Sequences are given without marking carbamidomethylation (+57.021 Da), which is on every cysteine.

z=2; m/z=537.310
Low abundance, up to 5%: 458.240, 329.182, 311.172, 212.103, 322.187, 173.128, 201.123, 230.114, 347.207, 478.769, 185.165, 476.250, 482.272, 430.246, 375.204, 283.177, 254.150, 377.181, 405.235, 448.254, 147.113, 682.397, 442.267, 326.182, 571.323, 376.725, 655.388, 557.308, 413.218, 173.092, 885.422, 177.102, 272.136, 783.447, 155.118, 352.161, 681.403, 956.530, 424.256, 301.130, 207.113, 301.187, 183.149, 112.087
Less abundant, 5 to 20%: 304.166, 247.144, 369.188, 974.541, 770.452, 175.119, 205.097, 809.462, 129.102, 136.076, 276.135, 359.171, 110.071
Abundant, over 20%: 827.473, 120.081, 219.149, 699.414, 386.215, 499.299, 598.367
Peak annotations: 112.09 [imm. R-NH3]; 120.08 [imm. F]; 173.09 [internal-AT]; 173.13 [internal-TV-CO]; 175.12 [y1]; 177.10 [internal-FG-CO]; 201.12 [internal-TV]; 205.10 [internal-FG]; 212.10 [internal-PN]; 219.15 [a2]; 230.11 [internal-GAT]; 247.14 [b2]; 272.14 [y2-NH3]; 276.14 [internal-FGA]; 304.17 [b3]; 329.18 [internal-GATV]; 347.21 [a4]; 369.19 [y3-NH3]; 375.20 [b4]; 376.73 [y7-H2O++]; 377.18 [internal-FGAT]; 386.22 [y3]; 405.24 [y8-H2O++]; 424.26 [internal-VIPN]; 448.25 [a5]; 458.24 [b5-H2O]; 476.25 [b5]; 478.77 [y9-H2O++]; 482.27 [y4-NH3]; 499.30 [y4]; 557.31 [b6-H2O]; 598.37 [y5]; 681.40 [y6-H2O]; 699.41 [y6]; 770.45 [y7]; 809.46 [y8-H2O]; 827.47 [y8]; 956.53 [y9-H2O]; 974.54 [y9]
Possible sequences:
1. VFGATVIPNR - confident
Modified residues: none | Calculated mass: 1072.6029 Da | Matched intensity: 89% | Bonds covered: 8 of 9 | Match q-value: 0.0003 | Measured neutral mass: 1072.605 Da | Order not fixed by the main ion series: P8-N9

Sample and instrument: The protease here was trypsin. Instrument: Orbitrap Exploris 480; fragmentation: HCD.